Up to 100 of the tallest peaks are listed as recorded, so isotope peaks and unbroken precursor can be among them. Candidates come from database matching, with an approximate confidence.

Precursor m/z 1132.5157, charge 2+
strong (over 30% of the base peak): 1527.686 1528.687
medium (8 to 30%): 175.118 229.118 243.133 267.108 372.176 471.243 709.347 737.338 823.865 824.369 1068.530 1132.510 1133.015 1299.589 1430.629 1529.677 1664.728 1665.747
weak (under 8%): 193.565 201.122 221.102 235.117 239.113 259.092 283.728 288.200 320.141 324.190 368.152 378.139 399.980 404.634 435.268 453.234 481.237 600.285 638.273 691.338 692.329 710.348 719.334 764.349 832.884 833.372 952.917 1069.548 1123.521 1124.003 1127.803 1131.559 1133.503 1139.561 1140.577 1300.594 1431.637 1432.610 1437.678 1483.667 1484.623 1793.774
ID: EVLEEHPMC[+57.0215]AGC[+57.0215]AMTLFIR
Confidence: 99%
Other contenders: nothing close
Modifications: carbamidomethylation on C9 and carbamidomethylation on C12
Molecular formula: C96H154N26O29S4
Precursor mass error: -3.9 ppm
Matched intensity: 80%
Cleavages seen: 11 of 18
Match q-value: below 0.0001
Protein match: 2-oxoacid:ferredoxin oxidoreductase, beta subunit (forB, A0A0K2G8D4)
Protein positions: 43-61
Precursor neutral mass: 2263.017 Da
Order not fixed by the main ion series: E1-V2, L3-E4, G11-L16
Peaks accounted for:
1527.686 y13
1528.687 y13 M+1
175.118 y1
709.347 a6
823.865 y14-18^2
824.369 y14-18^2 M+1
243.133 int(LE)
737.338 b6
1132.510 p^2
1430.629 y12
372.176 int(LEE)
1299.589 y11
1133.015 p^2 M+1
229.118 b2
267.108 int(EH)
471.243 b4
1068.530 y9
1664.728 y14
1300.594 y11 M+1
764.349 y13^2
600.285 b5
1139.561 y10
1431.637 y12 M+1
719.334 b6-18
201.122 a2
1124.003 p-17^2
832.884 y14^2
324.190 b3-18
1123.521 p-18^2
710.348 a6 M+1
235.117 int(HP)
435.268 y3
259.092 int(EE)
1793.774 y15
239.113 int(EH-28)
952.917 y16-18^2
288.200 y2
453.234 b4-18

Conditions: Material from Nitrospira moscoviensis was analysed. Recorded for this sample: run type: fraction series; strain: M-1; genome: NZ_CP011801.1; material: cells; medium: NOB mineral salts medium with nitrite; setting: membrane bioreactor, steady state; extract: soluble protein fraction, high pH reversed-phase fractionated; fraction: high pH fraction 6. Enzymatic digestion was performed using trypsin. Data acquired on Q Exactive.